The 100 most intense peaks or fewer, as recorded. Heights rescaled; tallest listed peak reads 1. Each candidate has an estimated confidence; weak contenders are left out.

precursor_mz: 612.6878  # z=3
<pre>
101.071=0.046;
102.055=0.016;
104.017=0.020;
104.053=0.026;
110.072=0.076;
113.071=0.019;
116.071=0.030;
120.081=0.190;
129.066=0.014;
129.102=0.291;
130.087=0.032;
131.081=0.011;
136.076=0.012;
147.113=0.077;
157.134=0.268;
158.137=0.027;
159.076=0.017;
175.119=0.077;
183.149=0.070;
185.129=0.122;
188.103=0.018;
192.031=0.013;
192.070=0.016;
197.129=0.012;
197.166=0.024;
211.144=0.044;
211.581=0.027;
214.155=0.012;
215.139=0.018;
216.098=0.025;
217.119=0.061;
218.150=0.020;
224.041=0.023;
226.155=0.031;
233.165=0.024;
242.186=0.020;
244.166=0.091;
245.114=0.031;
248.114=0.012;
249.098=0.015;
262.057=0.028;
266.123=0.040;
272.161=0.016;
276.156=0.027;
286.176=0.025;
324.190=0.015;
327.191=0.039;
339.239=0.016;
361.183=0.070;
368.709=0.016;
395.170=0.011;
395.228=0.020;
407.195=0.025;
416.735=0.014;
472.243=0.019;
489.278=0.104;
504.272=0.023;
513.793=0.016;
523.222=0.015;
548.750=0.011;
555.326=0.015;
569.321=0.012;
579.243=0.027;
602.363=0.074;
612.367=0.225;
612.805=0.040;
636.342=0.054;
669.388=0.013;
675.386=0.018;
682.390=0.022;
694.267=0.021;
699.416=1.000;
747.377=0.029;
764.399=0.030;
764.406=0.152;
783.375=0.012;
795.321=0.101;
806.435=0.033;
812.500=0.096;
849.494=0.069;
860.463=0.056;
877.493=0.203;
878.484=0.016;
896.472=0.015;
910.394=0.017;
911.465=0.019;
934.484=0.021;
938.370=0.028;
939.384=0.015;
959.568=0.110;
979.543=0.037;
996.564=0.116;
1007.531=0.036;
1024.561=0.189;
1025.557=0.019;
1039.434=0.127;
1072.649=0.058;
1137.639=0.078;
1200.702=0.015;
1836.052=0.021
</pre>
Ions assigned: 175.119 y1 +R, 361.183 y3 +GE, 489.278 y4 +K, 602.363 y5 +L, 699.416 y6 +P, 812.500 y7 +I, 959.568 y8 +F, 1072.649 y9 +L, 1200.702 y10 +Q, 669.388 y11^2 +H, 242.186 b2 +KL, 636.342 b5 +EQH, 764.406 b6 +Q, 877.493 b7 +L, 1024.561 b8 +F, 1137.639 b9 +I, 569.321 b9^2, 682.390 y6-NH3, 747.377 b6-NH3, 860.463 b7-NH3, 1007.531 b8-NH3, 504.272 b8-NH3^2, 849.494 a7, 996.564 a8, 1836.052 prec, 183.149 int IP-CO, 211.144 int IP, 266.123 int QH, 339.239 int PLK, 395.170 int EQH, 101.071 immonium Q, 102.055 immonium E, 110.072 immonium H, 120.081 immonium F, 1025.557 b8 13C
Sequence: KLEQHQLFIPLKGER
Est. probability: 99%
Mods: none
Explained intensity: 56%
Protein match: UDP-N-acetylmuramoyl-tripeptide--D-alanyl-D-alanine ligase (murF, P96613)
Location: 36-50
Neutral mass: 1835.042 Da

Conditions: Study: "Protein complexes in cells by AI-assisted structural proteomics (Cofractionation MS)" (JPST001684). Material from Bacillus subtilis subsp. subtilis str. 168 was analysed. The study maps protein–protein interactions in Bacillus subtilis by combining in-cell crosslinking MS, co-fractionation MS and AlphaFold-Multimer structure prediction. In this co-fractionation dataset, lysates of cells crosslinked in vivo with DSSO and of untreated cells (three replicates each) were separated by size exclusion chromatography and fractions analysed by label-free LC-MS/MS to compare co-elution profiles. Sample details: strain: 168. Proteins were cut into peptides with trypsin. Run on Q Exactive.